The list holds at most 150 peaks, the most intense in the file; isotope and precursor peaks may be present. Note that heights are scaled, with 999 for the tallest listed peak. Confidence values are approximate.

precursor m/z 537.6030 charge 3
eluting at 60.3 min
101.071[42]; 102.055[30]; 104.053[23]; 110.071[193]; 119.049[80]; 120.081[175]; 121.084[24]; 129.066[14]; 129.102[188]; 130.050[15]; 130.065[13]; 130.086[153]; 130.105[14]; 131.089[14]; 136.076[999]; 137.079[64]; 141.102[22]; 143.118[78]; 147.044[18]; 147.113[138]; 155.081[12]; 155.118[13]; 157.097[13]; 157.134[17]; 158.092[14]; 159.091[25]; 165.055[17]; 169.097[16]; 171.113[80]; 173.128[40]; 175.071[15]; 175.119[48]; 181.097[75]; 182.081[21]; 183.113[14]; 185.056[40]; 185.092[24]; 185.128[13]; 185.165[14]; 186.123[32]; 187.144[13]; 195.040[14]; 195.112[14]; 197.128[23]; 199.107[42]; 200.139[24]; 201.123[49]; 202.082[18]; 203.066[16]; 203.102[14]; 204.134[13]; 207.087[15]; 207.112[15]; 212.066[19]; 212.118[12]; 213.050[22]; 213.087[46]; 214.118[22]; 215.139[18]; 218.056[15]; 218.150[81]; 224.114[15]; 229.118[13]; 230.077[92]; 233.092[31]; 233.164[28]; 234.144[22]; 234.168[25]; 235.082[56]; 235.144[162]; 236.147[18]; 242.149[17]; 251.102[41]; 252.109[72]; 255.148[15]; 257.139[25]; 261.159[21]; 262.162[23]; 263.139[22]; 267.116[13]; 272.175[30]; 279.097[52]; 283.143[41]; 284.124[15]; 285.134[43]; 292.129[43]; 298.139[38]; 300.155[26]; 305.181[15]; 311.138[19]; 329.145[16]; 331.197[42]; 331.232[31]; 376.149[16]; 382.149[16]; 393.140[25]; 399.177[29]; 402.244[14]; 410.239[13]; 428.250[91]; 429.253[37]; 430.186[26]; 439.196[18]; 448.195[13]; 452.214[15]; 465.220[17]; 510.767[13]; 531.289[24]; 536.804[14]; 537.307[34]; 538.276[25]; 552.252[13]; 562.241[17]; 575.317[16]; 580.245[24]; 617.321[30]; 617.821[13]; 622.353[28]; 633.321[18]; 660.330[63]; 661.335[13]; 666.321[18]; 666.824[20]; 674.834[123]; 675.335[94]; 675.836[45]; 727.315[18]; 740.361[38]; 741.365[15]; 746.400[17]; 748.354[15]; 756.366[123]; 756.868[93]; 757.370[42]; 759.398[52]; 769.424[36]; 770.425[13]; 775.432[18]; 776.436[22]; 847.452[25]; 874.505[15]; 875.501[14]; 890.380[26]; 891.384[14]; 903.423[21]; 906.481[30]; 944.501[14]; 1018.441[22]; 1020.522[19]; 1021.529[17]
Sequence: VYDNVNHFYQLAK
Assignment confidence: 0.99
Modified residues: none; Calculated monoisotopic mass: 1609.7889 Da; Mass error: -1.1 ppm; Explained intensity: 62%; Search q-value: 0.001; Protein match: Bm3968, isoform b (Bm3968, A0A158PZD5); Residues: 118-130; Protein's organism: Brugia malayi; Neutral mass: 1609.787 Da; Order not fixed by the main ion series: N4-V5, Y9-Q10
Annotated peaks: 147.113: y1 +K, 218.150: y2 +A, 331.232: y3 +L, 622.353: y5 +YQ, 769.424: y6 +F, 906.481: y7 +H, 1020.522: y8 +N, 510.767: y8^2, 617.321: y10^2 +NV, 674.834: y11^2 +D, 756.366: y12^2 +Y, 263.139: b2 +VY, 129.102: y1-H2O, 130.086: y1-NH3, 200.139: y2-H2O, 201.123: y2-NH3, 666.321: y11-NH3^2, 235.144: a2, 157.134: internal LA-CO, 185.128: internal LA, 186.123: internal NV-CO, 202.082: internal DN-CO, 214.118: internal NV, 224.114: internal NH-CO, 230.077: internal DN, 242.149: internal QL, 251.102: internal YD-CO, 252.109: internal NH, 257.139: internal HF-CO, 279.097: internal YD, 283.143: internal FY-CO, 285.134: internal HF, 292.129: internal YQ, 311.138: internal FY, 329.145: internal DNV, 393.140: internal YDN, 399.177: internal NHF, 439.196: internal FYQ, 448.195: internal HFY, 465.220: internal NVNH, 562.241: internal NHFY, 101.071: Imm-Q, 110.071: Imm-H, 120.081: Imm-F, 136.076: Imm-Y, 121.084: Imm-F M+1, 131.089: y1-NH3 M+1, 137.079: Imm-Y M+1, 236.147: a2 M+1, 617.821: y10^2 M+1, 666.824: y11-NH3^2 M+1, 675.335: y11^2 M+1, 675.836: y11^2 M+2, 756.868: y12^2 M+1, 757.370: y12^2 M+2, 770.425: y6 M+1, 1021.529: y8 M+1

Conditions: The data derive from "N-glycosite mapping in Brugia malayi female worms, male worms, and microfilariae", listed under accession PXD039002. Sample source (organism): Brugia malayi. Conditions of this sample: material: microfilariae; time: microfilariae; treatment: PNGase F deglycosylation in 18O water; extract: total tryptic peptides (no enrichment). The sample was digested using trypsin. MS/MS on Q Exactive, fragmentation by HCD.